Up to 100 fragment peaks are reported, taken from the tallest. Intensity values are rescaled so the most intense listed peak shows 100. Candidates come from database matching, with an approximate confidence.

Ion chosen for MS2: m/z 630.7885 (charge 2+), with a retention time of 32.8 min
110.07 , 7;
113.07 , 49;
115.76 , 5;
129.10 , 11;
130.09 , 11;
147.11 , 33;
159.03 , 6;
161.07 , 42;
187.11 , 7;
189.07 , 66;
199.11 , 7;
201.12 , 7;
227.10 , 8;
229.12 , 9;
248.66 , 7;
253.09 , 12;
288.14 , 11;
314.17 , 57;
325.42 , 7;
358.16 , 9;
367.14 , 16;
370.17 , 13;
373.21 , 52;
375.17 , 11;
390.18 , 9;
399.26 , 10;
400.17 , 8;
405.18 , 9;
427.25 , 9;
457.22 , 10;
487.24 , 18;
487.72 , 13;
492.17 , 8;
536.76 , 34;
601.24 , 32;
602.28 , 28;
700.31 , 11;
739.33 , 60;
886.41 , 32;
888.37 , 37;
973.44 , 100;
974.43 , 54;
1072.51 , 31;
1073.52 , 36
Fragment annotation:
y8: 973.44
b2: 189.07
y6: 739.33
y3: 373.21
a2: 161.07
b8: 888.37
y9++: 536.76
y1: 147.11
y7: 886.41
y9: 1072.51
y5: 602.28
int(HDN): 367.14
y6++: 370.17
int(HD): 253.09
b3: 288.14
y1-NH3: 130.09
b4: 375.17
y1-H2O: 129.10
int(PE): 227.10
int(VS): 187.11
imm(H): 110.07
int(PE-CO): 199.11
Potential peptides:
#1 GMVSFHDNPEK (confident)
Monoisotopic mass: 1259.5605 Da; Matched intensity: 62%; Source protein: COP9 signalosome complex subunit 3 (COPS3, Q9UNS2); Protein's organism: Homo sapiens; Neutral mass: 1259.562 Da; Order not shown by the fragments: G1-M2, D7-N8, P9-E10

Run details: Sample source (organism): Homo sapiens. Fragmentation: HCD.